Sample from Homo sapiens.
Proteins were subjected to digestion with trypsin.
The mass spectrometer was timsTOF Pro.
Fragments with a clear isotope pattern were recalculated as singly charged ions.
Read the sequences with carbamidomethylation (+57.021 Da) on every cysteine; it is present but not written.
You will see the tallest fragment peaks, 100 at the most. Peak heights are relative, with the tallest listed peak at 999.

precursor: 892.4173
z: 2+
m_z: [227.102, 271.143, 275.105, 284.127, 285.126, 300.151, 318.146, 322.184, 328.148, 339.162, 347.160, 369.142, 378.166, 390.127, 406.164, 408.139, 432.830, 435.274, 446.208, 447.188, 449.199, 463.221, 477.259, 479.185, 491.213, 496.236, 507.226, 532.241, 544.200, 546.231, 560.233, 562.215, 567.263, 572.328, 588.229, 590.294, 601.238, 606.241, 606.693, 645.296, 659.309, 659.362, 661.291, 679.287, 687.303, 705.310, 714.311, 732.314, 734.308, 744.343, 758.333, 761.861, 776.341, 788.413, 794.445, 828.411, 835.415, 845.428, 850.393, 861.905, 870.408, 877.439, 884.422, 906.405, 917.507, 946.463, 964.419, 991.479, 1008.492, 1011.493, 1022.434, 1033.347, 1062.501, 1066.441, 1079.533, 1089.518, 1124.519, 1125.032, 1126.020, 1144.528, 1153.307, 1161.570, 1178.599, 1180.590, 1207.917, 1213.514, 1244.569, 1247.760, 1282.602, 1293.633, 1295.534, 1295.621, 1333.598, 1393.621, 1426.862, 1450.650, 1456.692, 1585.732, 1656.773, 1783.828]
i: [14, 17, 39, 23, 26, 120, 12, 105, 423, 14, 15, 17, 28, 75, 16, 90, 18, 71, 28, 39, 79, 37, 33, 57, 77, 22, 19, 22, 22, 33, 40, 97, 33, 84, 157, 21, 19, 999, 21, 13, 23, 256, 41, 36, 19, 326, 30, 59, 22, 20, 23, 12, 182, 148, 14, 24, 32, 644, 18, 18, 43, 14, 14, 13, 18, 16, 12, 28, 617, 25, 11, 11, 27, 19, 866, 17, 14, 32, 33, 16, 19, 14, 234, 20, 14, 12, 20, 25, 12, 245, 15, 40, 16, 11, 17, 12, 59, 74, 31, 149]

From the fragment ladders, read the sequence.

Converting the precursor at m/z 892.4173 (2+) to neutral mass gives 1782.820 Da.

y series from the C-terminal end, starting value H2O + H+ (19.018):
y2 322.184: +303.166 = tentatively F + R, order unknown
y3 435.274: +113.090 = L/I
y4 572.328: +137.054 = H
y5 659.362: +87.034 = S
y6 788.413: +129.051 = E
y7 845.428: +57.015 = G
y8 1008.492: +163.064 = Y
y9 1079.533: +71.041 = A
y10 1178.599: +99.066 = V
y11 1293.633: +115.034 = D
y12 1456.692: +163.059 = Y
y13 1585.732: +129.040 = E
y14 1656.773: +71.041 = A
Delta mass, final y ion to intact peptide (MH+): 127.05 = T with the terminal +26.02

b ladder from the N-terminus, baseline proton = 1.007:
b(n) 328.148: +327.141 = a gap that this step does not resolve
b(n) 491.213: +163.065 = Y
b(n) 606.241: +115.028 = D
b(n) 705.310: +99.069 = V
b(n) 776.341: +71.031 = A

Putting the steps together: [Delta:H(2)C(2)]-TAEYDVAYGESHL{303.166}. This is not a full sequence. Any L could be I.

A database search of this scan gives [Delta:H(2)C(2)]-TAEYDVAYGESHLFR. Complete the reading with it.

The gap of 303.166 is FR, calculated 303.170.
Peptide mass: 1782.821 Da (calculated).

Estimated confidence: probable, 90%
What each peak is: a3 = 300.151 | y2 = 322.184 | b3 = 328.148 | int. YDV = 378.166 | int. EYD = 408.139 | y3 = 435.274 | a4 = 463.221 | b4 = 491.213 | y8-NH3(2+) = 496.236 | y4 = 572.328 | b5-H2O = 588.229 | b5 = 606.241 | y5 = 659.362 | b6-H2O = 687.303 | b6 = 705.310 | b7-H2O = 758.333 | b7 = 776.341 | y6 = 788.413 | y7-NH3 = 828.411 | y7 = 845.428 | y8-NH3 = 991.479 | y8 = 1008.492 | y9-NH3 = 1062.501 | y9 = 1079.533 | y10-NH3 = 1161.570 | y10 = 1178.599 | y11 = 1293.633 | y12 = 1456.692 | y13 = 1585.732 | y14 = 1656.773 | precursor = 1783.828